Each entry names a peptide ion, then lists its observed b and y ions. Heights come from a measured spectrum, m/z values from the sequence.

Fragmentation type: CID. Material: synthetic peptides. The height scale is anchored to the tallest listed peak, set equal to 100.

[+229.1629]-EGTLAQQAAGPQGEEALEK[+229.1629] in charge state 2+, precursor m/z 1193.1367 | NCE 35
359.2128 5 b1
376.2757 16 y1
416.2343 4 b2
505.3183 18 y2
517.2819 15 b3
618.4024 14 y3
630.3660 26 b4
643.8431 1 y10 2+
689.4395 22 y4
701.4031 32 b5
778.9095 3 y13 2+
818.4821 20 y5
829.4617 35 b6
842.9388 1 y14 2+
878.4574 1 y15 2+
947.5247 7 y6
957.5203 49 b7
985.5233 3 y17 2+
1004.5461 36 y7
1014.0340 2 y18 2+
1028.5574 68 b8
1099.5945 71 b9
1132.6047 6 y8
1156.6160 42 b10
1229.6575 40 y9
1253.6687 3 b11
1286.6790 100 y10
1357.7161 65 y11
1381.7273 19 b12
1428.7532 47 y12
1438.7488 5 b13
1556.8118 20 y13
1567.7914 17 b14
1684.8704 15 y14
1696.8340 14 b15
1755.9075 21 y15
1767.8711 9 b16
1868.9916 3 y16
1880.9551 10 b17

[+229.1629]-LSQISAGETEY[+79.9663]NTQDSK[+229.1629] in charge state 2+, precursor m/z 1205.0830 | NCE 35
343.2543 5 b1
376.2757 21 y1
430.2863 16 b2
463.3078 61 y2
558.3448 24 b3
578.3347 11 y3
671.4290 44 b4
706.3933 7 y4
758.4610 26 b5
790.8376 3 y11 2+
807.4410 12 y5
826.3561 3 y12 2+
829.4981 28 b6
869.8721 5 y13 2+
886.5195 18 b7
921.4839 12 y6
990.4435 2 y15 2+
1015.5621 35 b8
1033.9595 4 y16 2+
1116.6099 18 b9
1164.5135 100 y7
1245.6525 18 b10
1293.5562 5 y8
1394.6039 21 y9
1488.6821 7 b11
1523.6464 4 y10
1580.6678 24 y11
1602.7250 6 b12
1651.7050 14 y12
1703.7727 5 b13
1738.7371 25 y13
1831.8313 4 b14
1851.8210 8 y14
1946.8582 39 b15

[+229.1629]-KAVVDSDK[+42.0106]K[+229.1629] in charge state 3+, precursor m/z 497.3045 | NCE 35
188.6415 1 y1 2+
215.1548 2 b2 2+
264.6890 3 b3 2+
273.6943 17 y2 2+
314.2232 11 b4 2+
331.2077 12 y3 2+
358.2652 5 b1
371.7367 13 b5 2+
374.7238 42 y4 2+
376.2757 100 y1
415.2527 23 b6 2+
429.3023 10 b2
432.2372 44 y5 2+
472.7661 57 b7 2+
481.7714 29 y6 2+
528.3707 40 b3
531.3057 4 y7 2+
546.3813 31 y2
557.8189 89 b8 2+
566.8242 3 y8 2+
627.4391 44 b4
661.4082 15 y3
742.4661 19 b5
748.4402 7 y4
829.4981 4 b6
863.4672 7 y5
944.5250 4 b7
962.5356 2 y6

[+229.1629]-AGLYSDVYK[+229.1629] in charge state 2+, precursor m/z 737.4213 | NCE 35
301.2073 12 b1
358.2288 14 b2
376.2757 47 y1
377.2209 12 y4 2+
471.3128 26 b3
502.2685 1 y6 2+
539.3391 35 y2
558.8105 3 y7 2+
587.3213 4 y8 2+
634.3762 26 b4
638.4075 85 y3
721.4082 14 b5
753.4344 13 y4
836.4351 100 b6
840.4664 29 y5
935.5035 23 b7
1003.5298 35 y6
1098.5669 24 b8
1116.6139 14 y7
1173.6353 21 y8

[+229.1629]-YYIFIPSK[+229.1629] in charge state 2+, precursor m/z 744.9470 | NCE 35
376.2757 10 y1
393.2336 15 b1
463.3078 4 y2
556.2969 27 b2
560.3605 100 y3
669.3809 33 b3
673.4446 21 y4
816.4493 50 b4
820.5130 31 y5
929.5334 61 b5
933.5970 16 y6
1096.6604 17 y7
1113.6182 2 b7

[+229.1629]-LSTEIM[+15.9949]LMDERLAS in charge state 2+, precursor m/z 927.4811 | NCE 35
343.2543 11 b1
430.2863 4 b2
446.2722 12 y4
531.3340 5 b3
575.3148 100 y5
660.3766 23 b4
690.3417 7 y6
712.8416 1 y12 2+
756.3577 1 y13 2+
773.4606 22 b5
782.8992 14 b11 2+
821.3822 10 y7
839.4413 12 b12 2+
874.9598 51 b13 2+
934.4662 5 y8
1033.5801 6 b7
1081.5016 4 y9
1164.6206 10 b8
1194.5857 8 y10
1279.6476 55 b9
1323.6283 2 y11
1408.6901 5 b10
1424.6760 5 y12
1511.7080 10 y13

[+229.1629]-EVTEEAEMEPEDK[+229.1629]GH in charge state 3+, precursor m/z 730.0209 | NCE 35
213.0982 3 y2
285.6817 9 y3 2+
343.1952 8 y4 2+
359.2128 5 b1
407.7165 2 y5 2+
456.2429 73 y6 2+
458.2812 6 b2
520.7642 4 y7 2+
559.3289 9 b3
570.3561 12 y3
586.2844 16 y8 2+
650.8057 12 y9 2+
685.3831 19 y4
686.3242 14 y10 2+
688.3715 15 b4
814.4257 8 y5
815.3668 5 y12 2+
817.4141 32 b5
865.8907 3 y13 2+
888.4512 24 b6
911.4784 100 y6
915.4249 3 y14 2+
988.4822 40 b13 2+
1016.9929 28 b14 2+
1017.4938 90 b7
1040.5210 13 y7
1148.5343 14 b8
1171.5615 6 y8
1277.5769 47 b9
1300.6041 2 y9
1503.6722 1 b11
1618.6992 5 b12

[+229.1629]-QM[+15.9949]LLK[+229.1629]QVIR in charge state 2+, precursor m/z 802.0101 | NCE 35
288.2030 14 y2
358.2288 67 b1
387.2714 12 y3
493.3396 4 y6 2+
505.2642 20 b2
515.3300 41 y4
544.8488 8 b5 2+
549.8817 6 y7 2+
608.8781 22 b6 2+
618.3483 24 b3
623.3994 16 y8 2+
658.4122 37 b7 2+
714.9543 75 b8 2+
731.4323 33 b4
872.5879 43 y5
985.6720 53 y6
1088.6902 33 b5
1098.7560 39 y7
1216.7488 10 b6
1245.7914 33 y8
1315.8173 24 b7
1428.9012 100 b8

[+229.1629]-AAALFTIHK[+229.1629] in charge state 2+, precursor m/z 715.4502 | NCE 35
301.2073 19 b1
372.2444 28 b2
376.2757 63 y1
443.2816 58 b3
494.3131 1 y6 2+
513.3347 100 y2
527.8160 8 b8 2+
529.8316 2 y7 2+
556.3656 65 b4
565.3502 5 y8 2+
626.4187 30 y3
703.4340 40 b5
727.4664 46 y4
804.4817 44 b6
874.5348 65 y5
917.5658 34 b7
987.6189 35 y6
1054.6246 34 b8
1058.6560 25 y7
1129.6931 23 y8

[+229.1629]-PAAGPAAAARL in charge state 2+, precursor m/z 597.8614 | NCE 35
288.2030 3 y2
327.2230 2 b1
359.2401 3 y3
398.2601 56 b2
399.2350 7 y9 2+
430.2773 9 y4
469.2972 62 b3
501.3144 8 y5
526.3187 46 b4
532.3141 100 b10 2+
572.3515 2 y6
623.3714 1 b5
669.4042 38 y7
694.4086 39 b6
726.4257 87 y8
765.4457 43 b7
797.4628 52 y9
836.4828 38 b8
868.4999 26 y10
907.5199 30 b9